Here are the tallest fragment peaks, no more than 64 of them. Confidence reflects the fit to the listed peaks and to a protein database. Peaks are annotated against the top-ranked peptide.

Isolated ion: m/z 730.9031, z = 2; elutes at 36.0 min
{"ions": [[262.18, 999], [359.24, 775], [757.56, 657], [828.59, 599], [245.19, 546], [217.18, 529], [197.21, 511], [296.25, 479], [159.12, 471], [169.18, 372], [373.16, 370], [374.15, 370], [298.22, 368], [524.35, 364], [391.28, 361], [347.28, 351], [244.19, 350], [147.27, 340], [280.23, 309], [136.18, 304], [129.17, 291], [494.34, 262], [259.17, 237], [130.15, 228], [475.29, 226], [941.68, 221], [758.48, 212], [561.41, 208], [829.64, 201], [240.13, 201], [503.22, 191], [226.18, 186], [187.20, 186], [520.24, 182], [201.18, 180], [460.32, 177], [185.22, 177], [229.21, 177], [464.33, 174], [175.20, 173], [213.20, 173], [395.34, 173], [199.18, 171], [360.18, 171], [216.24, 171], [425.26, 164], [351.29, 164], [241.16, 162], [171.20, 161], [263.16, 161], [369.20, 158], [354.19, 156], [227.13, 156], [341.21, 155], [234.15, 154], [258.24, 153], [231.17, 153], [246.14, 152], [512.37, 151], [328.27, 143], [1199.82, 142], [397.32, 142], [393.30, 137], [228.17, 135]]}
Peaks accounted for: b2 = 262.18 | y7 = 757.56 | y8 = 828.59 | b2-17 = 245.19 | b3-18 = 373.16 | b3-17 = 374.15 | b3 = 391.28 | y3 = 347.28 | b2-18 = 244.19 | y1 = 147.27 | y1-18 = 129.17 | y9 = 941.68 | y7 iso1 = 758.48 | y5 = 561.41 | y8 iso1 = 829.64 | b4-17 = 503.22 | b4 = 520.24 | y4 = 460.32 | y2-17 = 229.21 | a2 = 234.15 | y11 = 1199.82
Top hit: FNEEIAPVTITVK [near certain]
Modifications: none | Monoisotopic mass: 1459.7922 Da | Mass error: -0.4 ppm | Matched intensity: 41% | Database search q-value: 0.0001 | Protein: 3-ketoacyl-CoA thiolase, mitochondrial (408291, A0A7M7R2I6) | Position in protein: 201-213 | Species: Apis mellifera | Order not shown by the fragments: F1-N2, P7-V8, T11-V12

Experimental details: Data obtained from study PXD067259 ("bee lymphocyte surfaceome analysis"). Biological source: Apis mellifera. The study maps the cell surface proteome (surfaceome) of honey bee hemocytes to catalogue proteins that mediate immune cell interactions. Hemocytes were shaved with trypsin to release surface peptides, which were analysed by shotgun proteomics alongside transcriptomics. Protein cleavage by trypsin. Spectra from Orbitrap Exploris 240, fragmentation method HCD. The fragment scans are low resolution (about ±0.5 m/z).